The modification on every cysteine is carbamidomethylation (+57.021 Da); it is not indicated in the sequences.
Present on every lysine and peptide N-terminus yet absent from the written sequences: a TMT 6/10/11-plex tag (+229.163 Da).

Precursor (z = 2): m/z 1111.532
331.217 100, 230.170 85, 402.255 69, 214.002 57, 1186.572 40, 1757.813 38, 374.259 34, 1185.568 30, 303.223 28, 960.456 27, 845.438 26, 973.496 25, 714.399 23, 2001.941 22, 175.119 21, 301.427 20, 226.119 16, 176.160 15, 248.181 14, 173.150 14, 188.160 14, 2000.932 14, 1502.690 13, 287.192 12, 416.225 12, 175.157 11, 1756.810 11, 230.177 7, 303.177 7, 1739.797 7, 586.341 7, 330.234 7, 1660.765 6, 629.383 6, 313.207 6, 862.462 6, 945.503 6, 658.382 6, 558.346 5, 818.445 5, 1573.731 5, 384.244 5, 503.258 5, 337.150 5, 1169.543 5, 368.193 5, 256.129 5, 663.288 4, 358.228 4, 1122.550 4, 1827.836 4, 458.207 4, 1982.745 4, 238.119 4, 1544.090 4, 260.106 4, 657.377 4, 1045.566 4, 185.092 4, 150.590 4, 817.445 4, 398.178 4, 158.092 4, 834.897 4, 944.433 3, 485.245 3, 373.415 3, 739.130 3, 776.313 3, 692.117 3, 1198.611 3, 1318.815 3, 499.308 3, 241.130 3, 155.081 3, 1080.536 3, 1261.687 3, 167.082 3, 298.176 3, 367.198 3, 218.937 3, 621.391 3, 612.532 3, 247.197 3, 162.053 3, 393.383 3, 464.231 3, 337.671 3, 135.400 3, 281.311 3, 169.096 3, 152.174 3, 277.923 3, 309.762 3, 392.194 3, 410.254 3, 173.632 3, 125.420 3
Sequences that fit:
  TAPSAGMQPQPSLCSSAM[Oxidation]R	confident
Modified residues: oxidation on M18
Chemical formula: C87[13C]4H153N26[15N]O31S3
Monoisotopic mass: 2221.0492 Da
Intensity explained: 56%
Backbone bonds with an ion: 10 of 18
Protein match: calcium/calmodulin-dependent protein kinase (Camk2g, A0A2I3BQP6)
Location: 415-433
Protein's organism: Mus musculus
Order not shown by the fragments: P9-Q10, P11-M18
Annotation: 158.092 -> y1-NH3; 175.119 -> y1; 230.170 -> tag ion; 238.119 -> internal APS-H2O; 256.129 -> internal APS; 260.106 -> internal AGM; 298.176 -> internal PSL; 303.223 -> a1; 331.217 -> b1; 374.259 -> a2; 384.244 -> b2-H2O; 402.255 -> b2; 416.225 -> y4-CH4SO; 458.207 -> internal PSLC; 499.308 -> b3; 503.258 -> y5-CH4SO; 558.346 -> a4; 586.341 -> b4; 629.383 -> a5; 657.377 -> b5; 663.288 -> y6-CH4SO; 714.399 -> b6; 817.445 -> a7; 845.438 -> b7; 945.503 -> a8; 960.456 -> y9-CH4SO; 973.496 -> b8; 1185.568 -> y11-CH4SO; 1186.572 -> y11-CH4SO isotope; 1198.611 -> b10; 1756.810 -> y17-CH4SO

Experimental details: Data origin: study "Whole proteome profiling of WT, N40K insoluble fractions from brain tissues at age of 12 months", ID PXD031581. Species of origin: Mus musculus. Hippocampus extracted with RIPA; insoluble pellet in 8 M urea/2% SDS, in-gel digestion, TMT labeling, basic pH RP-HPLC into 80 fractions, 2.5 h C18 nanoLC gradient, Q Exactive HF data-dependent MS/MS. Proteins were subjected to digestion with trypsin. The instrument was Q Exactive HF, and the fragmentation method was HCD.